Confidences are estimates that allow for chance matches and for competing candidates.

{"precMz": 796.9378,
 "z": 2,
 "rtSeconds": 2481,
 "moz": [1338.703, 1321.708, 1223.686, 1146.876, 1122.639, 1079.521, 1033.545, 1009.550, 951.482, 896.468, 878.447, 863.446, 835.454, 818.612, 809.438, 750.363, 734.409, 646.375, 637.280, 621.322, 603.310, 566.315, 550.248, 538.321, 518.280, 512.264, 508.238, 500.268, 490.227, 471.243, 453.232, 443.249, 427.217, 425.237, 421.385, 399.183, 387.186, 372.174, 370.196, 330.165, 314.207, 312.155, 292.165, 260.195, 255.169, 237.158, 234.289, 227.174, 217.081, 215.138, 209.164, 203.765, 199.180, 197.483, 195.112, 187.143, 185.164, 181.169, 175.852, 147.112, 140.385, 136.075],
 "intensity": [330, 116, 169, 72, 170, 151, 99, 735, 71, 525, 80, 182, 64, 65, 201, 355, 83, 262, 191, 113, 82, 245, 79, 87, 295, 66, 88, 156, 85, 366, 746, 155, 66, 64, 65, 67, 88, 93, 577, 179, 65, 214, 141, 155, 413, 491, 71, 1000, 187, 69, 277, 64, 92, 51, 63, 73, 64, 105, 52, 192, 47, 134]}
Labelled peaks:
147.112  y1
260.195  y2
518.280  y4
646.375  y5
809.438  y6
896.468  y7
1009.550  y8
1122.639  y9
1223.686  y10
1338.703  y11
255.169  b2
370.196  b3
471.243  b4
500.268  y4-H2O
237.158  b2-H2O
453.232  b4-H2O
566.315  b5-H2O
227.174  a2
443.249  a4
187.143  int. TI-CO
215.138  int. TI
217.081  int. DT
292.165  int. YK
312.155  int. LDT-H2O
314.207  int. IIS
330.165  int. LDT
372.174  int. EEL
387.186  int. KEE
508.238  int. SYKE
550.248  int. YKEE
136.075  imm Y
Best match: (ac)-VLDTIISYKEELK
Confidence: 90%
Mods: acetylation on the N-terminus | Elemental formula: C73H121N15O24 | Mass error: -6.2 ppm | Backbone bonds with an ion: 10 of 12 | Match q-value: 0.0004 | Protein match: N5-carboxyaminoimidazole ribonucleotide mutase (purE, A5FMW3) | Residues: 137-149 | Stretches of unproven order: V1-L2

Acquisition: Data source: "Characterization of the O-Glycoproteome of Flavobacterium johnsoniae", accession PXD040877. Origin (species): Flavobacterium johnsoniae UW101. Sample details: strain: UW101; material: soluble fraction; extract: SDS-PAGE gel bands, trypsin digest. Protease: trypsin. The spectra were recorded on Orbitrap Fusion Lumos.